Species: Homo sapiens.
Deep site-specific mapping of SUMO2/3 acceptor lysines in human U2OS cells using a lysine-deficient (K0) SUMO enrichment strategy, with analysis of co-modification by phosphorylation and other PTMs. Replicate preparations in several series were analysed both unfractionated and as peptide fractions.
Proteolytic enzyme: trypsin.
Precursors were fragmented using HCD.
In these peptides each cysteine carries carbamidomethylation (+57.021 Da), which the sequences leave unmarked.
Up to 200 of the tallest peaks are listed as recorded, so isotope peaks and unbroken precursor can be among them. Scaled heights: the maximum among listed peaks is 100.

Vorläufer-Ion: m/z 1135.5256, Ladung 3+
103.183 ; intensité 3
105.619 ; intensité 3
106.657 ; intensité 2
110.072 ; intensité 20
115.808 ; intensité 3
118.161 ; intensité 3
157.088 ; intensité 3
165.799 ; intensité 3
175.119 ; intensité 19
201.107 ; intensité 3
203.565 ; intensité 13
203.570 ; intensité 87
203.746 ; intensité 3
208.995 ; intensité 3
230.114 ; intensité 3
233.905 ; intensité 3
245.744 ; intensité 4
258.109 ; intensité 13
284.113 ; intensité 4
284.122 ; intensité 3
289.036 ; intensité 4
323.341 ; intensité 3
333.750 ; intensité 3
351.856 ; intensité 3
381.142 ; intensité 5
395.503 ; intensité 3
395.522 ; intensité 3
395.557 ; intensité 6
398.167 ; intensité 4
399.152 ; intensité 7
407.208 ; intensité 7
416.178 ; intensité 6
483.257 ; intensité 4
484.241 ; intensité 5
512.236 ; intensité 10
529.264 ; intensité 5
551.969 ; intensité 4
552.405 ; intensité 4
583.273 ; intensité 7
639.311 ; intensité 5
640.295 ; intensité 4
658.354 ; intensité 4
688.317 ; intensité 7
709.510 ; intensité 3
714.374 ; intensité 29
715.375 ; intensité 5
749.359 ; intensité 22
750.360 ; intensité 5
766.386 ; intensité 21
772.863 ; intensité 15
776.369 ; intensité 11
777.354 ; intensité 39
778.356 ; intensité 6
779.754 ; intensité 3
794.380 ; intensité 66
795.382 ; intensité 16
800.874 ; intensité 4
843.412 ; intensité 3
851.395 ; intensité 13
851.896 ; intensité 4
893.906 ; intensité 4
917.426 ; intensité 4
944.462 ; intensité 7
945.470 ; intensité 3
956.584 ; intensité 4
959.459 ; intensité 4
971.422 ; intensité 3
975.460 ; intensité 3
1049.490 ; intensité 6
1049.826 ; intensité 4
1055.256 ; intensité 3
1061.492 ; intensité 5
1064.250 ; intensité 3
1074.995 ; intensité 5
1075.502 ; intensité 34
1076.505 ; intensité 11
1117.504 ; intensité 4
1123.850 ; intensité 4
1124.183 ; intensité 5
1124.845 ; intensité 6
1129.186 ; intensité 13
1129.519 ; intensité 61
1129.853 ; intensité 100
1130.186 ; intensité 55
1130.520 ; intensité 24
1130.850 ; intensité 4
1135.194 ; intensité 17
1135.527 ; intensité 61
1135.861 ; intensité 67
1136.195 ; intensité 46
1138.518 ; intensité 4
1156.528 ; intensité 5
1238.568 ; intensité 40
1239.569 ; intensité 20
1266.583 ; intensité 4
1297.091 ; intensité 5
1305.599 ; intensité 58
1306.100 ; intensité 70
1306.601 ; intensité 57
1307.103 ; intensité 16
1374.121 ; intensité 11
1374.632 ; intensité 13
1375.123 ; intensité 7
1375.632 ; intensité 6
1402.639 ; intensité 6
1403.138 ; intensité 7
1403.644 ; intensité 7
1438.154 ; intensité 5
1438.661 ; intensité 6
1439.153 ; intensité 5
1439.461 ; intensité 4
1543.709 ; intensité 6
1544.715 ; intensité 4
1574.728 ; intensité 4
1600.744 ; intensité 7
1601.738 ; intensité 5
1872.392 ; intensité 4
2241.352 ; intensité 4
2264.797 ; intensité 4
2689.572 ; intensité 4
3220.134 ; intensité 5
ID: QETGIAGHPTYQFSANTGPAHYMTEGHLTMR as its M+1 isotope
Confidence: 90%
Also possible: none in contention
Mods: none | Bond coverage: 17 of 30 | Neutral mass: 3403.555 Da (M+1 peak) | Residues whose order the peaks leave open: Q1-E2, T3-G4, G7-H8, P9-N16, P19-A20, H27-L28, T29-M30
Ions assigned:
imm(H): 110.072
y1+: 175.119
a2+: 230.114
b2+: 258.109
b4-H2O+: 398.167
b4-NH3+: 399.152
y3+: 407.208
b4+: 416.178
b5-NH3+: 512.236
b5+: 529.264
b6-NH3+: 583.273
b7-H2O+: 639.311
b7-NH3+: 640.295
y11++: 688.317
y6+: 714.374
y6+ M+1: 715.375
a8+: 766.386
b8-H2O+: 776.369
b8-NH3+: 777.354
b8-NH3+ M+1: 778.356
b8+: 794.380
b8+ M+1: 795.382
y14++: 800.874
y7+: 843.412
y15++: 851.395
y15++ M+1: 851.896
b17-NH3++: 893.906
y8+: 944.462
y8+ M+1: 945.470
b10-NH3+: 975.460
y29+++: 1049.490
y29+++ M+1: 1049.826
b21-NH3++: 1074.995
y9+: 1075.502
y9+ M+1: 1076.505
precursor-H2O+++: 1129.186
precursor-NH3+++: 1129.519
precursor-NH3+++ M+1: 1129.853
precursor-NH3+++ M+2: 1130.186
precursor-NH3+++ M+3: 1130.520
precursor+++: 1135.194
precursor+++ M+1: 1135.527
precursor+++ M+2: 1135.861
precursor+++ M+3: 1136.195
b11-NH3+: 1138.518
b22-NH3++: 1156.528
y10+: 1238.568
y10+ M+1: 1239.569
b12-NH3+: 1266.583
y23-NH3++: 1297.091
y23++: 1305.599
y23++ M+1: 1306.100
y23++ M+2: 1306.601
y23++ M+3: 1307.103
b26++: 1374.121
b26++ M+1: 1374.632
b26++ M+2: 1375.123
b26++ M+3: 1375.632
y25++: 1402.639
y25++ M+1: 1403.138
y25++ M+2: 1403.644
y26++: 1438.154
y26++ M+1: 1438.661
y26++ M+2: 1439.153
y13+: 1543.709
y13+ M+1: 1544.715
y14+: 1600.744
y14+ M+1: 1601.738